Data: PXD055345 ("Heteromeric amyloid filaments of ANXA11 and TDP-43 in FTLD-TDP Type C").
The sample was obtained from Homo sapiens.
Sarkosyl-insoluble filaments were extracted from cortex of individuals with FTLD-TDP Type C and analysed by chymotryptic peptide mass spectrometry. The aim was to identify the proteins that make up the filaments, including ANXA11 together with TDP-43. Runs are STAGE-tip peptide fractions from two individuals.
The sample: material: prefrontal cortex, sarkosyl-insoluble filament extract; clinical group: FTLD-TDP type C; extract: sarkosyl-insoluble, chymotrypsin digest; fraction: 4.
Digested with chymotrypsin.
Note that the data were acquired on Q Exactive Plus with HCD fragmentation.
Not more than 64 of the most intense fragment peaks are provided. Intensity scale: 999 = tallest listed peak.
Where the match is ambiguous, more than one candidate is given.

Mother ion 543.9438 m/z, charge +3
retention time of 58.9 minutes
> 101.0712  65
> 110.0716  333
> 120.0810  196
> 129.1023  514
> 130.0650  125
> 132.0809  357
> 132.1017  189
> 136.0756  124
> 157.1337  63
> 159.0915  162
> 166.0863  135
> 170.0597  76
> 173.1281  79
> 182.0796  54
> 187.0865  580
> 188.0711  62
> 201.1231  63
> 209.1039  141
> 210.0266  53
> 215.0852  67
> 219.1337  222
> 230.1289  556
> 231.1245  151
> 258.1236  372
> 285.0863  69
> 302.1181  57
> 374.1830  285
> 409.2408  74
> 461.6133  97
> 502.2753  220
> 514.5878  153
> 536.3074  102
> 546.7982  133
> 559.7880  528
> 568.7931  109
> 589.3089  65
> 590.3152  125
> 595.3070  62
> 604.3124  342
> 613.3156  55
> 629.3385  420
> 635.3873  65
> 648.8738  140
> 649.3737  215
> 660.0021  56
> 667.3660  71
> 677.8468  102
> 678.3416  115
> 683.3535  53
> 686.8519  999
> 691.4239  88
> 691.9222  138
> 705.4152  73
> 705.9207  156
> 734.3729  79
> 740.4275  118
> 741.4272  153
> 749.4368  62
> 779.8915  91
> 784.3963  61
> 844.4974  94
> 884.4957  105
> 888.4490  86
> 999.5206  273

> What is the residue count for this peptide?
Residues: 14.

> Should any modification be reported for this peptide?
No, there is none to report.

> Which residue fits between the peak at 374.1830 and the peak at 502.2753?
Between the peaks lies a gap of 128.0923, matching lysine (K), for which the residue mass is 128.0950.

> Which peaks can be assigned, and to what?
101.0712 Imm-Q
110.0716 Imm-H
120.0810 Imm-F
159.0915 Imm-W
166.0863 y1
230.1289 a2
258.1236 b2
374.1830 y3
502.2753 y4
536.3074 y9++
589.3089 y5
629.3385 y11++
677.8468 y12-H2O++
678.3416 y12-NH3++
686.8519 y12++
779.8915 y13++

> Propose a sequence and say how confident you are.
AWDGEVRQVSKHAF (confident)

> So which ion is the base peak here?
What appears at m/z 686.8519 is y12++, namely the last 12 residues (DGEVRQVSKHAF), charge 2+.

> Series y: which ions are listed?
y1, y3, y4, y5, y9, y11, y12 and y13.

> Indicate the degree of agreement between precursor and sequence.
The calculated value is m/z 543.9426, and the resulting error is +2.2 ppm.